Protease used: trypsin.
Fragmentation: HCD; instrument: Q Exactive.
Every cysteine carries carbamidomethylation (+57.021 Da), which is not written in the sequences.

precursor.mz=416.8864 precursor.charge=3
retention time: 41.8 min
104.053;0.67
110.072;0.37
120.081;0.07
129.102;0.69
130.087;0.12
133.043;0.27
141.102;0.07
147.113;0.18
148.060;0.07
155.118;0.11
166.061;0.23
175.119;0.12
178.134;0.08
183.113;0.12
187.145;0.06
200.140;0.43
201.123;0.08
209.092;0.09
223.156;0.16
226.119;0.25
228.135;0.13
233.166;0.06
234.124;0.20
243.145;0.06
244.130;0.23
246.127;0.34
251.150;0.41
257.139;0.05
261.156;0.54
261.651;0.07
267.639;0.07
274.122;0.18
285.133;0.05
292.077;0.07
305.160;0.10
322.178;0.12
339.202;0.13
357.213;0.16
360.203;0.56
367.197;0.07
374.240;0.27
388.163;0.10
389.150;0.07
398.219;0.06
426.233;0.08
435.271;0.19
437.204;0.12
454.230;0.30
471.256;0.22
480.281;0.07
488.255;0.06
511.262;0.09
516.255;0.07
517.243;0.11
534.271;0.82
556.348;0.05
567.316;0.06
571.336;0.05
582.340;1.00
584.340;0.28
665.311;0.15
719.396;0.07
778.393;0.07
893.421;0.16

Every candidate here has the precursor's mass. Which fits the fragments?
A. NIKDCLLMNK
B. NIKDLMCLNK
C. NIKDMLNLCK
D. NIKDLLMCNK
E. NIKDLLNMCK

B

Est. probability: 99%
Fragment ions:
y1 147.113
y2 261.156
y3 374.240
y4 534.271
y4^2+ 267.639
y5 665.311
y6 778.393
y7 893.421
y8^2+ 511.262
b2 228.135
b4 471.256
b5 584.340
y1-H2O 129.102
y1-NH3 130.087
y2-H2O 243.145
y2-NH3 244.130
y3-NH3 357.213
y4-NH3 517.243
b3-NH3 339.202
b4-NH3 454.230
b5-NH3 567.316
a2 200.140
a5 556.348
int CL-CO 246.127
int CL 274.122
int MC 292.077
int CLN 388.163
int KDLM 488.255
imm M 104.053
imm C(cam) 133.043